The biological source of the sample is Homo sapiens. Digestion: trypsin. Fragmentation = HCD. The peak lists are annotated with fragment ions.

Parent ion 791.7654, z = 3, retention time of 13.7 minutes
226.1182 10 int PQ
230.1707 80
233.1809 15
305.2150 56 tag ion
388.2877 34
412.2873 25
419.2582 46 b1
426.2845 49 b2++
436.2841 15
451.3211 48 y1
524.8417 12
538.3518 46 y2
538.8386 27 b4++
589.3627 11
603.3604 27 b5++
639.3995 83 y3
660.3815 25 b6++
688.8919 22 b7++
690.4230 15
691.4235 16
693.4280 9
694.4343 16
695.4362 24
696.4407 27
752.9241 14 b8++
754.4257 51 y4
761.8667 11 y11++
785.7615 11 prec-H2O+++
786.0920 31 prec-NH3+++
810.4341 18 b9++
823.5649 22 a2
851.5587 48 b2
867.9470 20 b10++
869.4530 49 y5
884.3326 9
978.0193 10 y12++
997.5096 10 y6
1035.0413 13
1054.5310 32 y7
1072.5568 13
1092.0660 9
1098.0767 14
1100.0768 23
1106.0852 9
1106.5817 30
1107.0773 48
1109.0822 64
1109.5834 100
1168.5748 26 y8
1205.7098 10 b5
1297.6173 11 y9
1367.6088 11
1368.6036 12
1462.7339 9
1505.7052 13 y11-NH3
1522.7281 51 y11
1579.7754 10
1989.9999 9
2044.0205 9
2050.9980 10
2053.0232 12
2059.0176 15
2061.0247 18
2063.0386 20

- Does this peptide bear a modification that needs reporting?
  Yes. Reportable: a TMTpro tag on the N-terminus, a TMTpro tag on K2 and a TMTpro tag on K13.

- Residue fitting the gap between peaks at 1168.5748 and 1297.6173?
  Difference 129.0425, in line with glutamate (E) (residue mass 129.0426).

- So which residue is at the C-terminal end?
  Lysine, written K.

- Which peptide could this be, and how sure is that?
  1. (tmtpro)-NK(tmtpro)PQENGQDDTSK(tmtpro), 0.99

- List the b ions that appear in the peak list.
  b1, b2, b4, b5, b6, b7, b8, b9 and b10.